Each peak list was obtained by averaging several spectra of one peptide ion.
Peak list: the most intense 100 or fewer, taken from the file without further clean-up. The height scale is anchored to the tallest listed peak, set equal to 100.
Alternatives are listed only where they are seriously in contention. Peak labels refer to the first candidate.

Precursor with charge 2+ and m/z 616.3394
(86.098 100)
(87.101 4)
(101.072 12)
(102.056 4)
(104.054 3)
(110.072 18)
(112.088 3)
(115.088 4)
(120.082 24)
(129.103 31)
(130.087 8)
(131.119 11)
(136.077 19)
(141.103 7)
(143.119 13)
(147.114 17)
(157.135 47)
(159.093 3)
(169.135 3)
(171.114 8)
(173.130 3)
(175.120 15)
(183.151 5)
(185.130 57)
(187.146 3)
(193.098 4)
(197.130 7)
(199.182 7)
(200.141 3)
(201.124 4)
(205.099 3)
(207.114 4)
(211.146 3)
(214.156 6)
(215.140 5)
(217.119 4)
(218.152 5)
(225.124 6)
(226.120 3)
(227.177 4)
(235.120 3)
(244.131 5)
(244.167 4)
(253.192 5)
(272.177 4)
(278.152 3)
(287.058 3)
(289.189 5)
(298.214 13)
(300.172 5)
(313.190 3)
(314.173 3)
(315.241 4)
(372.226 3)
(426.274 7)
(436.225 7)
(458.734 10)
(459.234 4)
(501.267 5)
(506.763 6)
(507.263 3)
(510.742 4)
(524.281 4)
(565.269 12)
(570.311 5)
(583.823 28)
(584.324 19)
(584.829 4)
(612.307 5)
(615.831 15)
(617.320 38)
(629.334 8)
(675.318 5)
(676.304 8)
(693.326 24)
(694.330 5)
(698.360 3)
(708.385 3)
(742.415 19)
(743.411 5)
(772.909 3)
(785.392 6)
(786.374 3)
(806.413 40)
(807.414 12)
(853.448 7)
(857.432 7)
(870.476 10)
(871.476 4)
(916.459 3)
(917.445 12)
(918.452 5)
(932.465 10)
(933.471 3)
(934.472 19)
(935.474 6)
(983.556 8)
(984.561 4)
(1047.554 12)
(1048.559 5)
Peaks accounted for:
ion	m/z
Imm-L/I	86.10
Imm-L/I+i	87.10
Imm-Q	101.07
Imm-E	102.06
Imm-M	104.05
y1-18	129.10
y1-17	130.09
y1	147.11
a2	157.14
b2	185.13
internal-LL-28	199.18
y2-18	200.14
y2-17	201.12
y2	218.15
internal-LL	227.18
y3	289.19
b3	298.21
y4-64	372.23
b4	426.27
y4	436.23
y8-18(2+)	458.73
y8-18(2+)+i	459.23
y5-64	501.27
y9(2+)	524.28
y5	565.27
y6-64	629.33
y6-18	675.32
y6-17	676.30
y6	693.33
y6+i	694.33
y7-64	742.42
y7-64+i	743.41
y7	806.41
y7+i	807.41
y8-64	870.48
y8-64+i	871.48
y8-18	916.46
y8-17	917.45
y8-17+i	918.45
y8	934.47
y8+i	935.47
y9-64	983.56
y9-64+i	984.56
y9	1047.55
y9+i	1048.56
Candidate sequences:
1) ALLQIQEM[+15.9949]AAK | 99%
Mods: oxidation on M8
Intensity explained: 59%
Backbone bonds with an ion: 9 of 10
Protein match: PFL-like enzyme TdcE (tdcE, P42632)

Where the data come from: Biological source: Escherichia coli. Fragmentation type: HCD.